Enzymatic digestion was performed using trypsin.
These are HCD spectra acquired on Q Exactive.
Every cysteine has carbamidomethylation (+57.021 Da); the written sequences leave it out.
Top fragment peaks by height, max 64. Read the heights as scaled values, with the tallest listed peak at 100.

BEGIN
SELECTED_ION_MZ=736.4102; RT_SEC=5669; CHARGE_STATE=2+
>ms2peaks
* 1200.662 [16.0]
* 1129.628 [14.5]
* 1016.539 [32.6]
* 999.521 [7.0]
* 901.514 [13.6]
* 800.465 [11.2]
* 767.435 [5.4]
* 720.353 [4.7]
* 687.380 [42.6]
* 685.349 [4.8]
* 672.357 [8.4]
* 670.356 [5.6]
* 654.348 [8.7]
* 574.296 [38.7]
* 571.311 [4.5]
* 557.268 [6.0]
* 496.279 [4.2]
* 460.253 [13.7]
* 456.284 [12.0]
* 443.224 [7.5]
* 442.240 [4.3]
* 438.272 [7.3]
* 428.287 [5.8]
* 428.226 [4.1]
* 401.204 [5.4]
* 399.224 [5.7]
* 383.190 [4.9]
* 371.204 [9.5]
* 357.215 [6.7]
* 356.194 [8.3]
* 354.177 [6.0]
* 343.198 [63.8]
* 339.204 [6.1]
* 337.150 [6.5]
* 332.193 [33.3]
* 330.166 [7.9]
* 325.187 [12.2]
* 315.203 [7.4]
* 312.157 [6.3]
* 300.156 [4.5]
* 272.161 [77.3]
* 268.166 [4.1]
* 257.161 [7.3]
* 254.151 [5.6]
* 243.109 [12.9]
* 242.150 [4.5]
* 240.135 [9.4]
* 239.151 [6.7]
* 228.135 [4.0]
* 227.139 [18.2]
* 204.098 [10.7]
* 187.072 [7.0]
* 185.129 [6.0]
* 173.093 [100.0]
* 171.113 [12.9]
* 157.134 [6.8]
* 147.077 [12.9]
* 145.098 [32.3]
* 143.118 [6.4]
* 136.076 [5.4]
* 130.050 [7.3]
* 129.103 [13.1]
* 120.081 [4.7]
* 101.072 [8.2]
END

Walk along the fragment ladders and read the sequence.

Neutral mass 1470.806 Da (precursor m/z 736.4102, 2+).

Start at 19.018 (water plus a proton) and follow the y series from the C-terminus:
y1 147.077: +128.059 = Q
y2 204.098: +57.021 = G
y3 332.193: +128.095 = K
y4 460.253: +128.060 = Q
y5 574.296: +114.043 = N
y6 687.380: +113.084 = L/I
y7 800.465: +113.085 = L/I
y8 901.514: +101.049 = T
y9 1016.539: +115.025 = D
y10 1129.628: +113.089 = L/I
y11 1200.662: +71.034 = A
From: last y ion; to: whole peptide (MH+); difference: 271.15 = an unassigned stretch

b series, N-terminal residue first, counted from a proton (1.007):
b2 173.093: +172.086 = a gap that may be A + T (this step gives no order)
b3 272.161: +99.068 = V
b4 343.198: +71.037 = A
b5 456.284: +113.086 = L/I
b6 571.311: +115.027 = D
b7 672.357: +101.046 = T

Result: <gap 172.086>VALDTLLNQKGQ, incomplete where a mass is shown. Leu and Ile weigh the same, so both are written L.

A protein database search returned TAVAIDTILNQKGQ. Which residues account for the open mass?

- TA: calculated 172.085, observed 172.086
The peptide's calculated mass is 1470.804 Da.

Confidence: 99%
Fragment matches:
101.072  imm. Q
130.050  y1-NH3
143.118  internal AV-CO
145.098  a2
147.077  y1
157.134  internal AI-CO
171.113  internal AV
173.093  b2
185.129  internal AI
187.072  y2-NH3
204.098  y2
228.135  internal LN
242.150  internal AVA
243.109  internal NQ
254.151  b3-H2O
257.161  internal QK
272.161  b3
300.156  internal AID
312.157  internal IDT-H2O
315.203  a4
325.187  b4-H2O
330.166  internal IDT
332.193  y3
343.198  b4
356.194  internal LNQ
371.204  internal NQK
399.224  internal VAID
401.204  internal AIDT
428.226  internal NQKG
428.287  a5
438.272  b5-H2O
442.240  y4-H2O
443.224  y4-NH3
456.284  b5
460.253  y4
557.268  y5-NH3
571.311  b6
574.296  y5
654.348  b7-H2O
670.356  y6-NH3
672.357  b7
687.380  y6
767.435  b8-H2O
800.465  y7
901.514  y8
999.521  y9-NH3
1016.539  y9
1129.628  y10
1200.662  y11